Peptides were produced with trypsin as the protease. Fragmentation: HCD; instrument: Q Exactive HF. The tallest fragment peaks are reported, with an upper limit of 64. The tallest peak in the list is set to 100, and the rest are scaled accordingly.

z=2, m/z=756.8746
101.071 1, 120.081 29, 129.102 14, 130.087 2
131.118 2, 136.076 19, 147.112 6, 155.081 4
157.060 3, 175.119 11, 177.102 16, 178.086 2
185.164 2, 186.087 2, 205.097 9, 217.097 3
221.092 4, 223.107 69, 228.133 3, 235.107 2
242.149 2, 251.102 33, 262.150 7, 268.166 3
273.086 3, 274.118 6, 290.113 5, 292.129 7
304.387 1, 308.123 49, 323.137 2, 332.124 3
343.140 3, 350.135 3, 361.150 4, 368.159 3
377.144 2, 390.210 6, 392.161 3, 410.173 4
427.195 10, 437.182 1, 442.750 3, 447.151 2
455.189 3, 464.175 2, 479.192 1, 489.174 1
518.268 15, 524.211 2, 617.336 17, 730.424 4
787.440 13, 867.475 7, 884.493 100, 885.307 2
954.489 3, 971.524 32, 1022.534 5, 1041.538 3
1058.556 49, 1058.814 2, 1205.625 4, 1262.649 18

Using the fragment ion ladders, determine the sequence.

The neutral mass is 1511.735 Da for the 2+ precursor at m/z 756.8746.

We read the y series from the C-terminus, starting from water plus a proton (19.018):
y1 175.119: +156.101 = R
y2 262.150: +87.031 = S
y3 390.210: +128.060 = Q
y4 518.268: +128.058 = Q
y5 617.336: +99.068 = V
y6 730.424: +113.088 = L/I
y7 787.440: +57.016 = G
y8 884.493: +97.053 = P
y9 971.524: +87.031 = S
y10 1058.556: +87.032 = S
y11 1205.625: +147.069 = F
y12 1262.649: +57.024 = G
Intact peptide (MH+) less the final y ion: 250.09 = maybe C + F, or S + Y; order not shown

b ladder from the N-terminus, baseline proton = 1.007:
b2 251.102: +250.095 = maybe C + F, or S + Y; order not shown
b3 308.123: +57.021 = G
b4 455.189: +147.066 = F

The steps fix <gap 250.095>GFSSPGLVQQSR, where a mass stands for residues that they leave open. Read L as L or I.

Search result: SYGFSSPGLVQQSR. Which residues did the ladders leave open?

- SY: calculated 250.095, observed 250.095
The peptide's calculated mass is 1511.737 Da.

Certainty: almost certain
Peak annotations:
101.07: Imm-Q
120.08: Imm-F
136.08: Imm-Y
155.08: internal-PG
175.12: y1
177.10: internal-GF-CO
205.10: internal-GF
217.10: internal-FS-H2O
221.09: internal-YG
223.11: a2
228.13: internal-VQ
235.11: internal-FS
251.10: b2
262.15: y2
268.17: internal-PGL
274.12: internal-GFS-H2O
290.11: b3-H2O
292.13: internal-GFS
308.12: b3
368.16: internal-YGF
390.21: y3
427.20: a4
437.18: b4-H2O
442.75: y8 2+
455.19: b4
518.27: y4
524.21: b5-H2O
617.34: y5
730.42: y6
787.44: y7
884.49: y8
971.52: y9
1041.54: y10-NH3
1058.56: y10
1205.63: y11
1262.65: y12